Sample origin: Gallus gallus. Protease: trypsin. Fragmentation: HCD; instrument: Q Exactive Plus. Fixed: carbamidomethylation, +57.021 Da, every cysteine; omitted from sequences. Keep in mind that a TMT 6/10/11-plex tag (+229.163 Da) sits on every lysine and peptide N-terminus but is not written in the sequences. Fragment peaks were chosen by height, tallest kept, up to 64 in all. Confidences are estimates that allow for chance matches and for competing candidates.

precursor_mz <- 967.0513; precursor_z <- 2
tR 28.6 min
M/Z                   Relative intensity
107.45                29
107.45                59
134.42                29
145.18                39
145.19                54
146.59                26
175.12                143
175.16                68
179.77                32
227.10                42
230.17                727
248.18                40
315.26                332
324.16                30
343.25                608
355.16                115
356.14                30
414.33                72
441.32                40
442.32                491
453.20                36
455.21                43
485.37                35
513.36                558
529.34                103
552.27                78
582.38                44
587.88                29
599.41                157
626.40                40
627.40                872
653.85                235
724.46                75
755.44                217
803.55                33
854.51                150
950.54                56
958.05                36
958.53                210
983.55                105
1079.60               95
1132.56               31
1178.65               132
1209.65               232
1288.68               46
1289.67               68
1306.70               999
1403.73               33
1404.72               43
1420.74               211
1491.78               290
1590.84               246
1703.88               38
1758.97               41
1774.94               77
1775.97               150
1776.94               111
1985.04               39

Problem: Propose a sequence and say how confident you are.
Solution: IVANPPEEVPEQLLR, high, 99%

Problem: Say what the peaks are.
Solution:
y1	175.12
internal PE	227.10
cleaved tag	230.17
a1	315.26
internal PPE	324.16
b1	343.25
internal PEQ	355.16
internal PEE	356.14
a2	414.33
b2	442.32
internal PPEE	453.20
internal PEEV	455.21
a3	485.37
b3	513.36
y4	529.34
internal PPEEV	552.27
a4	599.41
b4	627.40
y11(2+)	653.85
b5	724.46
y6	755.44
y7	854.51
b7	950.54
precursor-18(2+)	958.05
precursor-17(2+)	958.53
y8	983.55
b8	1079.60
b9	1178.65
y10	1209.65
y11-18	1288.68
y11-17	1289.67
y11	1306.70
y12-17	1403.73
y12-17 13C	1404.72
y12	1420.74
y13	1491.78
y14	1590.84
b14	1758.97

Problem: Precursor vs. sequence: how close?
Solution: Since the calculated m/z is 967.0514, the error works out to -0.1 ppm.

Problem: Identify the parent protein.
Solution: Microtubule actin crosslinking factor 1 (MACF1, A0A8V0Z4R2), residues 3323 to 3337.

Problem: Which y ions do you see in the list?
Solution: y1, y4, y6, y7, y8, y10, y11, y12, y13 and y14.